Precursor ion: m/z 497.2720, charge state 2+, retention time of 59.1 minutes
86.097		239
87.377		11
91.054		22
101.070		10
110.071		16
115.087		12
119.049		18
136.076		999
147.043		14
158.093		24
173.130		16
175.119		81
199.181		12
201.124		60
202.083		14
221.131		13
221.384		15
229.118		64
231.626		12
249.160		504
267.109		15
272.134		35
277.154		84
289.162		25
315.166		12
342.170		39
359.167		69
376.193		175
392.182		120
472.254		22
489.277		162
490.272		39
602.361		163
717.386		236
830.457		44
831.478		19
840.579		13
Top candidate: YLDLISNR
Confidence: 0.99
Mods: none; Formula: C44H72N12O14; Theoretical neutral mass: 992.5291 Da; Share of listed intensity explained: 91%; Cleavages seen: 6 of 7; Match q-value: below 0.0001; Organism: Streptococcus pneumoniae; Stretches of unproven order: Y1-L2
Assigned peaks: Y immonium 136.08, a2 249.16, L/I immonium 86.10, y6 717.39, y3 376.19, y5 602.36, y4 489.28, b3 392.18, b2 277.15, y1 175.12, y3-17 359.17, LD internal 229.12, IS internal 201.12, y2-17 272.13, y2 289.16, y1-17 158.09, y4-17 472.25, IS-28 internal 173.13, SN internal 202.08, ISN internal 315.17

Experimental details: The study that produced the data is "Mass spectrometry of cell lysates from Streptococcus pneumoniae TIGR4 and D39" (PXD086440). The study's record names Streptococcus pneumoniae TIGR4 and Streptococcus pneumoniae D39. The sample: strain: D39; genotype: wild type; material: cell lysate; extract: size-exclusion fractions 4-5, >10 kDa, SDS-PAGE band. The protease used was trypsin. The instrument was Q Exactive HF.